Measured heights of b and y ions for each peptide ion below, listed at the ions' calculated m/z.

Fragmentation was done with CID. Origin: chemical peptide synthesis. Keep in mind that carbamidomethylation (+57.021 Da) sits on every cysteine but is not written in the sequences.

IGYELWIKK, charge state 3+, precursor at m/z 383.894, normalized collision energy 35
147.1128	1 = y1
171.1128	4 = b2
194.6496	1 = y3(2+)
275.2078	1 = y2
287.6892	1 = y4(2+)
334.1761	1 = b3
344.2312	4 = y5(2+)
388.2918	1 = y3
408.7525	2 = y6(2+)
463.2187	2 = b4
490.2842	29 = y7(2+)
502.2842	1 = b8(2+)
518.7949	100 = y8(2+)
574.3712	2 = y4
576.3028	1 = b5
687.4552	1 = y5
762.3821	1 = b6
816.4978	1 = y6
875.4662	1 = b7

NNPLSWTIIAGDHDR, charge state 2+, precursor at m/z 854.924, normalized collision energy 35
290.1459	4 = y2
326.1459	11 = b3
392.1908	1 = y7(2+)
427.2048	31 = y3
439.2299	12 = b4
499.2567	2 = y9(2+)
526.2620	9 = b5
542.2318	12 = y4
592.2964	2 = y10(2+)
599.2532	100 = y5
635.8124	3 = y11(2+)
670.2903	97 = y6
692.3544	2 = y12(2+)
710.3544	6 = b13(2+)
712.3413	9 = b6
767.8679	8 = b14(2+)
783.3744	92 = y7
813.3890	20 = b7
896.4584	34 = y8
926.4730	12 = b8
997.5061	64 = y9
1039.5571	16 = b9
1110.5942	8 = b10
1167.6157	6 = b11
1183.5854	35 = y10
1270.6174	27 = y11
1282.6426	7 = b12
1383.7015	4 = y12
1419.7015	2 = b13
1480.7543	4 = y13
1534.7285	2 = b14

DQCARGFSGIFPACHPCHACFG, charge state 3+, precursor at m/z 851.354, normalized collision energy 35
244.0928	2 = b2
296.1208	3 = y5(2+)
316.1345	6 = b5(2+)
376.1362	3 = y6(2+)
383.1384	23 = y3
404.1234	6 = b3
418.1794	3 = b7(2+)
454.1755	12 = y4
461.6954	5 = b8(2+)
475.1606	10 = b4
490.2061	8 = b9(2+)
493.1920	8 = y8(2+)
573.2073	11 = y9(2+)
591.2344	22 = y5
608.7259	13 = y10(2+)
620.2824	41 = b11(2+)
631.2617	16 = b5
657.2523	86 = y11(2+)
668.8088	11 = b12(2+)
688.2831	15 = b6
704.3273	22 = b13(2+)
751.2650	44 = y6
784.3427	44 = b14(2+)
787.3285	30 = y13(2+)
815.8392	38 = y14(2+)
835.3516	10 = b7
852.8721	3 = b15(2+)
859.3552	5 = y15(2+)
901.3985	8 = b16(2+)
922.3836	7 = b8
961.4002	7 = y17(2+)
979.4050	34 = b9
981.4138	27 = b17(2+)
985.3767	14 = y8
1039.4507	7 = y18(2+)
1049.9432	60 = b18(2+)
1085.4618	91 = b19(2+)
1092.4891	84 = b10
1145.4073	18 = y9
1165.4772	25 = b20(2+)
1216.4445	14 = y10
1219.0139	7 = y21(2+)
1239.5575	100 = b11
1313.4972	89 = y11
1336.6102	1 = b12
1407.6473	8 = b13
1460.5657	8 = y12
1567.6781	6 = b14
1573.6498	1 = y13
1704.7369	3 = b15

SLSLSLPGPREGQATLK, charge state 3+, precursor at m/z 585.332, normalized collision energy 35
201.1234	8 = b2
260.1969	1 = y2
288.1554	2 = b3
401.2395	1 = b4
432.2816	1 = y4
451.7563	1 = y8(2+)
488.2715	2 = b5
500.2827	1 = y9(2+)
528.7935	2 = y10(2+)
560.3402	1 = y5
577.3198	20 = y11(2+)
601.3555	2 = b6
617.3617	1 = y6
633.8619	10 = y12(2+)
677.3779	33 = y13(2+)
697.3754	1 = b14(2+)
698.4083	1 = b7
733.9199	14 = y14(2+)
746.4043	2 = y7
755.4298	4 = b8
777.4359	100 = y15(2+)
804.4412	1 = b16(2+)
1056.5796	1 = y10

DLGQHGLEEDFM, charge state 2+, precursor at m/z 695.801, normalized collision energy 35
229.1183	1 = b2
286.1397	1 = b3
297.1267	14 = y2
304.6430	1 = b6(2+)
361.1850	1 = b7(2+)
412.1537	5 = y3
414.1983	1 = b4
425.7063	1 = b8(2+)
489.2053	7 = y8(2+)
490.2276	2 = b9(2+)
541.1963	10 = y4
547.7411	16 = b10(2+)
551.2573	3 = b5
553.2346	4 = y9(2+)
581.7453	11 = y10(2+)
621.2753	100 = b11(2+)
638.2874	3 = y11(2+)
670.2389	11 = y5
721.3628	15 = b7
840.3444	3 = y7
850.4053	22 = b8
977.4033	4 = y8
979.4479	20 = b9
1094.4749	30 = b10
1105.4619	1 = y9
1162.4834	4 = y10
1241.5433	16 = b11

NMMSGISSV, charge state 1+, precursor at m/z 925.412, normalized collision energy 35
292.1503	1 = y3
377.1312	6 = b3
405.2344	1 = y4
462.2558	5 = y5
464.1632	6 = b4
521.1847	9 = b5
549.2878	25 = y6
634.2687	100 = b6
680.3284	28 = y7
721.3008	36 = b7
808.3328	34 = b8
811.3688	4 = y8

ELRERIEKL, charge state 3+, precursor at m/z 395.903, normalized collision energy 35
132.1019	8 = y1
195.1234	1 = y3(2+)
243.1339	3 = b2
251.6654	1 = y4(2+)
260.1969	3 = y2
329.7159	10 = y5(2+)
342.6930	8 = b5(2+)
394.2372	1 = y6(2+)
399.2350	3 = b3
463.7563	36 = b7(2+)
472.2878	46 = y7(2+)
502.3235	3 = y4
527.8038	100 = b8(2+)
528.2776	87 = b4
528.8298	87 = y8(2+)
658.4246	4 = y5
684.3787	1 = b5
797.4628	1 = b6

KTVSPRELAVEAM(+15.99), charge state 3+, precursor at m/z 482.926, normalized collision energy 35
166.0532	18 = y1
230.1499	1 = b2
237.0903	16 = y2
257.1552	1 = b5(2+)
329.2183	1 = b3
335.2057	1 = b6(2+)
366.1329	9 = y3
399.7271	1 = b7(2+)
416.2504	1 = b4
456.2691	6 = b8(2+)
465.2014	6 = y4
467.7368	1 = y8(2+)
491.7876	5 = b9(2+)
513.3031	1 = b5
516.2631	1 = y9(2+)
536.2385	1 = y5
541.3218	45 = b10(2+)
559.7792	1 = y10(2+)
605.8431	56 = b11(2+)
609.3134	1 = y11(2+)
641.3617	100 = b12(2+)
649.3225	1 = y6
659.8372	2 = y12(2+)
669.4042	1 = b6
778.3651	1 = y7
798.4468	1 = b7
911.5309	1 = b8
982.5680	1 = b9
1031.5190	1 = y9
1081.6365	1 = b10
1118.5510	1 = y10

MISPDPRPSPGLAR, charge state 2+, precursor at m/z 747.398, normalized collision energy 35
245.1318	1 = b2
246.1561	1 = y2
332.1638	1 = b3
349.2032	1 = y7(2+)
359.2401	1 = y3
399.2024	1 = b7(2+)
416.2616	1 = y4
427.2538	1 = y8(2+)
429.2166	1 = b4
447.7287	1 = b8(2+)
475.7802	100 = y9(2+)
491.2448	1 = b9(2+)
513.3143	1 = y5
533.2936	1 = y10(2+)
539.7711	1 = b10(2+)
544.2435	1 = b5
568.2819	1 = b11(2+)
600.3464	1 = y6
625.3360	1 = y12(2+)
660.3425	1 = b13(2+)
697.3992	11 = y7
797.3975	1 = b7
853.5002	1 = y8
894.4502	1 = b8
950.5530	2 = y9
981.4822	1 = b9
1065.5800	1 = y10
1078.5350	1 = b10
1135.5564	1 = b11
1162.6327	1 = y11
1248.6405	1 = b12
1249.6648	1 = y12
1319.6776	1 = b13

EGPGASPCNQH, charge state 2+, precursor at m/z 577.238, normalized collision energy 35
284.1241	1 = b3
284.1353	1 = y2
328.1345	1 = y5(2+)
341.1456	1 = b4
371.6505	2 = y6(2+)
398.1783	9 = y3
412.1827	12 = b5
484.2061	66 = y9(2+)
499.2147	18 = b6
512.7169	7 = y10(2+)
558.2089	4 = y4
655.2617	100 = y5
742.2937	94 = y6
756.2981	2 = b8
813.3308	10 = y7
870.3411	3 = b9
870.3523	3 = y8
967.4050	1 = y9
998.3996	3 = b10

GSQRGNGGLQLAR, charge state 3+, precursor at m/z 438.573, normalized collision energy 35
145.0608	2 = b2
175.1190	8 = y1
180.1237	1 = y3(2+)
215.1139	4 = b4(2+)
244.1530	22 = y4(2+)
246.1561	24 = y2
273.1194	1 = b3
300.6461	14 = b6(2+)
300.6950	14 = y5(2+)
329.1568	7 = b7(2+)
329.2057	7 = y6(2+)
357.6675	12 = b8(2+)
357.7165	12 = y7(2+)
359.2401	65 = y3
414.2096	30 = b9(2+)
429.2205	35 = b4
443.2487	2 = y9(2+)
478.2389	19 = b10(2+)
486.2419	3 = b5
487.2987	100 = y4
521.2993	11 = y10(2+)
534.7809	9 = b11(2+)
570.2994	4 = b12(2+)
585.3286	22 = y11(2+)
600.2849	23 = b6
600.3828	23 = y5
628.8445	1 = y12(2+)
657.3063	8 = b7
657.4042	8 = y6
714.3278	13 = b8
714.4257	13 = y7
827.4119	9 = b9
828.4686	3 = y8
885.4901	1 = y9
955.4704	1 = b10

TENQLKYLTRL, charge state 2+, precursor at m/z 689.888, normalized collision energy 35
231.0975	5 = b2
288.2030	5 = y2
333.2027	1 = y5(2+)
345.1405	4 = b3
389.2507	14 = y3
397.2502	1 = y6(2+)
439.2243	2 = b7(2+)
473.1991	10 = b4
502.3347	28 = y4
517.8215	3 = y8(2+)
546.2902	1 = b9(2+)
574.8430	100 = y9(2+)
586.2831	20 = b5
624.3408	53 = b10(2+)
639.3643	7 = y10(2+)
665.3981	78 = y5
714.3781	3 = b6
793.4930	52 = y6
877.4414	9 = b7
906.5771	33 = y7
990.5255	8 = b8
1034.6357	10 = y8
1091.5731	3 = b9
1148.6786	9 = y9
1247.6743	3 = b10

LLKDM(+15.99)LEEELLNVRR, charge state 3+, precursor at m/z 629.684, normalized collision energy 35
227.1754	4 = b2
272.6693	1 = y4(2+)
309.1700	1 = b5(2+)
329.2114	1 = y5(2+)
331.2201	1 = y2
355.2704	2 = b3
385.7534	9 = y6(2+)
430.2333	1 = b7(2+)
430.2885	1 = y3
450.2747	5 = y7(2+)
470.2973	6 = b4
494.7546	2 = b8(2+)
544.3314	5 = y4
559.2759	2 = b9(2+)
579.3173	8 = y9(2+)
615.8179	2 = b10(2+)
635.8593	1 = y10(2+)
657.4155	1 = y5
672.3600	1 = b11(2+)
709.3770	24 = y11(2+)
729.3815	1 = b12(2+)
730.4167	4 = b6
766.8905	83 = y12(2+)
770.4995	2 = y6
830.9380	100 = y13(2+)
856.9662	7 = b14(2+)
859.4594	3 = b7
887.4800	10 = y14(2+)
899.5421	2 = y7
988.5020	1 = b8
1028.5847	1 = y8
1117.5446	2 = b9
1157.6273	1 = y9
1230.6287	1 = b10
1343.7126	1 = b11
1556.8240	1 = b13